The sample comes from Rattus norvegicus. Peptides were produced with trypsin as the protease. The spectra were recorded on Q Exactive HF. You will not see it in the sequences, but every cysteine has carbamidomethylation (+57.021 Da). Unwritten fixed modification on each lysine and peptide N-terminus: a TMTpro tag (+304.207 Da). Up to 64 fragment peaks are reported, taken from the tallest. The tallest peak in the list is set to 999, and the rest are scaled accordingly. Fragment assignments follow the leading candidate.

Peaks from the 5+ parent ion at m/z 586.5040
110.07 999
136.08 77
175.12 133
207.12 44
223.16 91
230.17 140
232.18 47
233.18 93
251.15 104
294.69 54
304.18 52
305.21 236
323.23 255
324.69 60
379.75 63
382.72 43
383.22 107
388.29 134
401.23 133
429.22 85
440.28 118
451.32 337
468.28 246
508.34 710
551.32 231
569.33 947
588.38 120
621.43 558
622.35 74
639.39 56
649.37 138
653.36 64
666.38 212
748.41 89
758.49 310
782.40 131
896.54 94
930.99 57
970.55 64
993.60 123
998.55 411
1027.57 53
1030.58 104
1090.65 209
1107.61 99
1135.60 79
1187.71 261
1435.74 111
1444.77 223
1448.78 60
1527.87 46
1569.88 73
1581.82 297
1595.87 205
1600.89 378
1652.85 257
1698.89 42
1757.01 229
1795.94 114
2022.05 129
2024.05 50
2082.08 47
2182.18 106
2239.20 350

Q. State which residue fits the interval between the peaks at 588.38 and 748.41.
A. Here the gap is 160.03, a match for cysteine (C) with carbamidomethylation with its residue mass of 160.03.

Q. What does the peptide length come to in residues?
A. A total of 17 residues.

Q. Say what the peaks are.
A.
* 110.07 = imm H
* 451.32 = y_1+
* 1581.82 = b_8+
* 1652.85 = b_9+
* 468.28 = b_1+
* 305.21 = intact tag
* 782.40 = b_4+
* 588.38 = y_2+
* 440.28 = a_1+
* 748.41 = y_3+
* 136.08 = imm Y
* 653.36 = b_3+
* 1448.78 = b_7-H2O+
* 294.69 = y_2++

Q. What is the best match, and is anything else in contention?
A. YQGEHKDDAPTCGICHK (confidence 0.99)